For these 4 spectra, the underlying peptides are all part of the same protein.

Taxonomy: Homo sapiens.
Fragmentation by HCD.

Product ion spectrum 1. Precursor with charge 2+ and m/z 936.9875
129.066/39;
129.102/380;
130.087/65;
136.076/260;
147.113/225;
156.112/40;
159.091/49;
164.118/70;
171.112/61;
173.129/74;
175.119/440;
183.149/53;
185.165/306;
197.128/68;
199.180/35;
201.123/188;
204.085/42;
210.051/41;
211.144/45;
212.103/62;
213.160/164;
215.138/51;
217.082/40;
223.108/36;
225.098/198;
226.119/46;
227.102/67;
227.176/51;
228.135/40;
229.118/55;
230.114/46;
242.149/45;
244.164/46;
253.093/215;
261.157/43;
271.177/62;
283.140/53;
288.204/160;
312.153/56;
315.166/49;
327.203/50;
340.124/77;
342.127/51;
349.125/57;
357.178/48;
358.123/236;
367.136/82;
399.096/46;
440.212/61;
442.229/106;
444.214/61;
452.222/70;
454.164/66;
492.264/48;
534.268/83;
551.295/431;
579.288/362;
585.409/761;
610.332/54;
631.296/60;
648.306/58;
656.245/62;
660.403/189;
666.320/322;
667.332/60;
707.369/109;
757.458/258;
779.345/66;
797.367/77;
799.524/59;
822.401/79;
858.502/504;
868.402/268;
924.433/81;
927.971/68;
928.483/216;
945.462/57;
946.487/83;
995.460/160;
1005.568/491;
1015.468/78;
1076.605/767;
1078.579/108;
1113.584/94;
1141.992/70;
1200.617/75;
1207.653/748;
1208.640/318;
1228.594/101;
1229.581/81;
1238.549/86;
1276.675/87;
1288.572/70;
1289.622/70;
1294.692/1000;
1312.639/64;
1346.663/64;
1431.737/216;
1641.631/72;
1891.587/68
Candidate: VLNDHSMAFTGDALLIR
ID confidence: firm, 99%
Peak labels: 175.119: y1+, 185.165: a2+, 199.180: int. LL-CO, 213.160: b2+, 225.098: int. HS, 227.176: int. LL, 228.135: int. LN, 253.093: int. DH, 271.177: y2-NH3+, 288.204: y2+, 327.203: b3+, 340.124: int. DHS, 357.178: int. GDAL, 367.136: int. NDH, 442.229: b4+, 551.295: a5+, 579.288: b5+, 585.409: y5+, 648.306: b6-H2O+, 666.320: b6+, 707.369: y13-H2O++, 757.458: y7+, 779.345: b7-H2O+, 797.367: b7+, 822.401: y15-NH3++, 858.502: y8+, 868.402: b8+, 927.971: precursor-H2O++, 928.483: precursor-NH3++, 1005.568: y9+, 1015.468: b9+, 1076.605: y10+, 1207.653: y11+, 1276.675: y12-H2O+, 1288.572: b12+, 1294.692: y12+, 1431.737: y13+

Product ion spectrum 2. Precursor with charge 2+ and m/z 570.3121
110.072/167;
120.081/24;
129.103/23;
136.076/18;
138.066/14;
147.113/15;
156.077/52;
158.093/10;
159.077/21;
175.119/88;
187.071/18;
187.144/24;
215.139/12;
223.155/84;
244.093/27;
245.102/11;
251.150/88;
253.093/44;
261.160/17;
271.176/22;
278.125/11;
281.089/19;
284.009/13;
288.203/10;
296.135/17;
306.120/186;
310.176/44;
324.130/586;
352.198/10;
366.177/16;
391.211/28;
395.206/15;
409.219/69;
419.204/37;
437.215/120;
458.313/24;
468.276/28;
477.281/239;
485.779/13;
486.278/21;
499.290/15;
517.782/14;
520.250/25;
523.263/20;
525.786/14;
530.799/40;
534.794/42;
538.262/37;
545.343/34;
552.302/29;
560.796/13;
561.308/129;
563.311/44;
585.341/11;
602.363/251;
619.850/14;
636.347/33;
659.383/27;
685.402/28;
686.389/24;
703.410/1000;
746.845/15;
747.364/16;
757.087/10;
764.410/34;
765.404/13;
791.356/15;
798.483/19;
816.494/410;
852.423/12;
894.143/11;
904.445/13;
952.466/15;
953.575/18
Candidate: ADHITGSGLLR
ID confidence: firm, 99%
Peak labels: 110.072: H immonium, 158.093: y1-NH3+, 159.077: a2+, 175.119: y1+, 187.071: b2+, 187.144: int. IT-CO, 215.139: int. IT, 223.155: int. HI-CO, 251.150: int. HI, 253.093: int. DH, 271.176: y2-NH3+, 288.203: y2+, 296.135: a3+, 306.120: b3-H2O+, 324.130: b3+, 352.198: int. HIT, 366.177: int. DHI, 409.219: a4+, 419.204: b4-H2O+, 437.215: b4+, 458.313: y4+, 468.276: y9-H2O++, 477.281: y9++, 520.250: b5-H2O+, 525.786: y10-H2O++, 534.794: y10++, 538.262: b5+, 545.343: y5+, 561.308: precursor-H2O++, 585.341: y6-NH3+, 602.363: y6+, 685.402: y7-H2O+, 686.389: y7-NH3+, 703.410: y7+, 798.483: y8-H2O+, 816.494: y8+, 852.423: b9+

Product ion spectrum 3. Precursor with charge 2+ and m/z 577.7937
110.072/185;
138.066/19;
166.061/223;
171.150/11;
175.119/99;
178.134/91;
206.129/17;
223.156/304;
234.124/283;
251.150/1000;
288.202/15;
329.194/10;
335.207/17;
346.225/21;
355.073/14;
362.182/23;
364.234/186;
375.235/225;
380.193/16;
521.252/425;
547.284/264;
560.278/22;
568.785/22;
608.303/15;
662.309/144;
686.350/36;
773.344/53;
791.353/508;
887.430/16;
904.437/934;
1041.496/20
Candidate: LHIEDGDSIR
ID confidence: firm, 99%
Peak labels: 110.072: H immonium, 175.119: y1+, 223.156: a2+, 251.150: b2+, 288.202: y2+, 346.225: b3-H2O+, 362.182: int. HIE-H2O, 364.234: b3+, 375.235: y3+, 380.193: int. HIE, 521.252: y9++, 547.284: y5+, 568.785: precursor-H2O++, 608.303: b5+, 662.309: y6+, 773.344: y7-H2O+, 791.353: y7+, 904.437: y8+, 1041.496: y9+

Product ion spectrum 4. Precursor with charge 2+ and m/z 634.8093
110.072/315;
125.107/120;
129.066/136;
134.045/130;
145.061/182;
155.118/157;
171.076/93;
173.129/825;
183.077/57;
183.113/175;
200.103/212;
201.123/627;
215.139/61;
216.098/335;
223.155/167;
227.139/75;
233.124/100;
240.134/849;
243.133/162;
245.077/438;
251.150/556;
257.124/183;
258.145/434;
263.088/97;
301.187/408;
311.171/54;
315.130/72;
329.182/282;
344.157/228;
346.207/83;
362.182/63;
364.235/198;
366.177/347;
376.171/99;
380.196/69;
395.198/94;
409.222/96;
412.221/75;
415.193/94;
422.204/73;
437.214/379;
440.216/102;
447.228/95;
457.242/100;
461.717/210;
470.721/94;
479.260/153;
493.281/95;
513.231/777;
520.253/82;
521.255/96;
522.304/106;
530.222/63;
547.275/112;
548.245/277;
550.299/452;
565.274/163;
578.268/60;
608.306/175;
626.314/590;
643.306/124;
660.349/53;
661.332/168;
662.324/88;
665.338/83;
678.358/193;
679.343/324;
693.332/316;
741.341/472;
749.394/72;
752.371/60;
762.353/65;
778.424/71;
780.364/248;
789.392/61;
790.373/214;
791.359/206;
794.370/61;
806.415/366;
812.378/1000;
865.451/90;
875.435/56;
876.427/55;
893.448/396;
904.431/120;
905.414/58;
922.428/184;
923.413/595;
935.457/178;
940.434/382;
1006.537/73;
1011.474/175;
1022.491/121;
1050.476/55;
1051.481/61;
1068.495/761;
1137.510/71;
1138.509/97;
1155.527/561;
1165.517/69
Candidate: LSGAQADLHIED
ID confidence: firm, 99%
Peak labels: 110.072: H immonium, 129.066: int. GA, 134.045: y1+, 145.061: int. SG, 173.129: a2+, 183.113: b2-H2O+, 200.103: int. AQ, 201.123: b2+, 215.139: int. IE-CO, 216.098: int. SGA, 223.155: int. LH-CO, 240.134: b3-H2O+, 243.133: int. IE, 245.077: y2-H2O+, 251.150: int. LH, 257.124: int. GAQ, 258.145: b3+, 263.088: y2+, 301.187: a4+, 311.171: b4-H2O+, 315.130: int. QAD, 329.182: b4+, 344.157: int. SGAQ, 362.182: int. HIE-H2O, 364.235: int. LHI, 366.177: int. DLH, 376.171: y3+, 380.196: int. HIE, 437.214: int. ADLH, 440.216: b5-NH3+, 447.228: b9++, 457.242: b5+, 461.717: y8-H2O++, 470.721: y8++, 479.260: int. DLHI, 493.281: int. LHIE, 513.231: y4+, 578.268: y11++, 608.306: y5-H2O+, 626.314: y5+, 643.306: b7+, 741.341: y6+, 794.370: y7-H2O+, 812.378: y7+, 865.451: a9+, 875.435: b9-H2O+, 876.427: b9-NH3+, 893.448: b9+, 922.428: y8-H2O+, 923.413: y8-NH3+, 940.434: y8+, 1006.537: b10+, 1011.474: y9+, 1050.476: y10-H2O+, 1051.481: y10-H2O+ 13C, 1068.495: y10+, 1137.510: y11-H2O+, 1138.509: y11-NH3+, 1155.527: y11+

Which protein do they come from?
Persulfide dioxygenase ETHE1, mitochondrial (ETHE1, O95571).

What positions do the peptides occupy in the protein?
ADHITGSGLLR (82-92), LSGAQADLHIED (105-116), LHIEDGDSIR (112-121), VLNDHSMAFTGDALLIR (143-159).

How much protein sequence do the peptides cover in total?
45 of 254 residues covered (18%).